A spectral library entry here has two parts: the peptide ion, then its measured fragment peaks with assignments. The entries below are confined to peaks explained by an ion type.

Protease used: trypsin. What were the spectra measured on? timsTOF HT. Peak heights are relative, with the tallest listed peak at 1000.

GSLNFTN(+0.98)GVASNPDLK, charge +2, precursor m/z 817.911
472.276; 263 "y4+" | 491.261; 102 "a5+" | 502.229; 139 "b5-NH3+" | 519.253; 147 "b5+"
586.320; 111 "y5+" | 602.297; 89 "b6-H2O+" | 603.271; 113 "b6-NH3+" | 620.302; 89 "b6+"
632.316; 103 "y12++" | 673.353; 121 "y6+" | 689.340; 97 "y13++" | 744.392; 437 "y7+"
843.461; 165 "y8+" | 900.478; 161 "y9+" | 1015.507; 195 "y10+" | 1116.553; 480 "y11+"
1634.806; 1000 "precursor+"
ID confidence: very strong, 99%